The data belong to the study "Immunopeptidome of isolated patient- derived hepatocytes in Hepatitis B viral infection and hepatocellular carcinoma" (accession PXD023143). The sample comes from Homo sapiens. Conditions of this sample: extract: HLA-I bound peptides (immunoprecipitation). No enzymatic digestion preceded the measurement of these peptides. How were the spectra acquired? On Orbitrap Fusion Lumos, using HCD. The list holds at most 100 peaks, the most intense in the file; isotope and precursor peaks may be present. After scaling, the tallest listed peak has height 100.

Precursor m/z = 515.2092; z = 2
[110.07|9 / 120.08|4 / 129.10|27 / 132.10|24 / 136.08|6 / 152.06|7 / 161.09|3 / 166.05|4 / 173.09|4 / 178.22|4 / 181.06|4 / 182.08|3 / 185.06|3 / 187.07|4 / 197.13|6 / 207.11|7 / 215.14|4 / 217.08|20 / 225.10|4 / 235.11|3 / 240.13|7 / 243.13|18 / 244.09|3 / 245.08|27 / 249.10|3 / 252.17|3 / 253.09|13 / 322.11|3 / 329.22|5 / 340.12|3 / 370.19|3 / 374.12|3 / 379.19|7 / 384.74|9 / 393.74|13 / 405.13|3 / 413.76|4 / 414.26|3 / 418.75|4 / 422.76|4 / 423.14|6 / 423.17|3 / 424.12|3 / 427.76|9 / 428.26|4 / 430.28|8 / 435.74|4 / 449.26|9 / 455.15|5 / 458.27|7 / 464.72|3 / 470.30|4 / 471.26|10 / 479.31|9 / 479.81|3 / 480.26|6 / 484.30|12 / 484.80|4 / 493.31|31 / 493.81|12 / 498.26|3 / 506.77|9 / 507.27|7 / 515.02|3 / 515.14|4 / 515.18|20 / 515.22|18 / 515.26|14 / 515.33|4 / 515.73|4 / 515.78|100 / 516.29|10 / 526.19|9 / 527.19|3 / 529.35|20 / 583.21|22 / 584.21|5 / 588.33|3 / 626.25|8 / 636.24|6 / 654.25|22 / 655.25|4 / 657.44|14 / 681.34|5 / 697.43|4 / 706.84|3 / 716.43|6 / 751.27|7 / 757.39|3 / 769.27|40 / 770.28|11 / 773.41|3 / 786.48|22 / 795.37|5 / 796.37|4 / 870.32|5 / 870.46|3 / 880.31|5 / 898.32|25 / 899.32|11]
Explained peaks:
| m/z | ion |
|---|---|
| 132.10 | y(1) +L |
| 253.09 | b(2) +DH |
| 340.12 | b(3) +S |
| 455.15 | b(4) +D |
| 526.19 | b(5) +A |
| 583.21 | b(6) +G |
| 654.25 | b(7) +A |
| 769.27 | b(8) +D |
| 898.32 | b(9) +E |
| 243.13 | y(2)-H2O |
| 322.11 | b(3)-H2O |
| 636.24 | b(7)-H2O |
| 751.27 | b(8)-H2O |
| 880.31 | b(9)-H2O |
| 225.10 | a(2) |
| 626.25 | a(7) |
| 870.32 | a(9) |
| 244.09 | internal-DAG |
| 110.07 | immonium H |
| 527.19 | b(5) isotope |
| 584.21 | b(6) isotope |
| 655.25 | b(7) isotope |
| 770.28 | b(8) isotope |
| 899.32 | b(9) isotope |
Assignment: DHSDAGADEL
Confidence: 99%
Other contenders: none found
Mods: none
Elemental formula: C40H60N12O20
Share of listed intensity explained: 29%
Measured neutral mass: 1028.404 Da